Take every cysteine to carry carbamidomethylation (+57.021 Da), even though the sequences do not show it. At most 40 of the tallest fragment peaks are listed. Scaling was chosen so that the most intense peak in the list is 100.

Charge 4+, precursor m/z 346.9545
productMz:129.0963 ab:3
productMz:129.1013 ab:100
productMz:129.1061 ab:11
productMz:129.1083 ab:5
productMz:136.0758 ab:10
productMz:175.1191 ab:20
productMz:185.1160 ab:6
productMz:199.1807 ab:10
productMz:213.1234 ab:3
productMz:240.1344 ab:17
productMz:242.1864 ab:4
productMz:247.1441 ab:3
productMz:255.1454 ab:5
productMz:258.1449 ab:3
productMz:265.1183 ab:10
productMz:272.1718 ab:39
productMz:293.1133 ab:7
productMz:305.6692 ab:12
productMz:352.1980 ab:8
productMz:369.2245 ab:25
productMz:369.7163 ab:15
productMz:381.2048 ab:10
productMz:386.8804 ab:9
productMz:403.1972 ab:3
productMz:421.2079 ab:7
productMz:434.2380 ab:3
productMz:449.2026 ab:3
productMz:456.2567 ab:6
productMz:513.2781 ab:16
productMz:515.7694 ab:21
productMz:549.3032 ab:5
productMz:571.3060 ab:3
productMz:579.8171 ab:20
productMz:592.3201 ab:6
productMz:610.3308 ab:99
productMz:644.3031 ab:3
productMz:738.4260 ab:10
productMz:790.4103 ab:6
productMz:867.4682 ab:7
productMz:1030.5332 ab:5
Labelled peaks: 175.1191 is y1+ +R, 272.1718 is y2+ +P, 369.2245 is y3+ +P, 185.1160 is y3++, 456.2567 is y4+ +S, 513.2781 is y5+ +G, 610.3308 is y6+ +P, 305.6692 is y6++, 738.4260 is y7+ +K, 369.7163 is y7++, 867.4682 is y8+ +E, 434.2380 is y8++, 1030.5332 is y9+ +Y, 515.7694 is y9++, 579.8171 is y10++ +K, 386.8804 is y10+++, 255.1454 is y2-NH3+, 352.1980 is y3-NH3+, 592.3201 is y6-H2O+, 571.3060 is y10-NH3++, 199.1807 is a2+, 240.1344 is int. EK-H2O, 242.1864 is int. IK, 258.1449 is int. EK, 265.1183 is int. YE-CO, 293.1133 is int. YE, 403.1972 is int. KYE-H2O, 421.2079 is int. KYE, 549.3032 is int. KYEK, 136.0758 is imm. Y
Candidate peptides:
1. IIKYEKPGSPPR (confidence 99%)
PTMs: none | Matched intensity: 74% | Bonds covered: 10 of 11 | Protein match: Fibronectin (FN1, P02751) | Location: 2025-2036 | Neutral mass: 1383.789 Da

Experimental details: Source organism: Homo sapiens. Recorded for this sample: clinical group: histologically normal; time: fetal; material: liver; extract: basic reversed-phase peptide fractionation; method: basic reversed-phase fractionation, LTQ Orbitrap Elite; fraction: 05. The spectra were recorded with HCD fragmentation.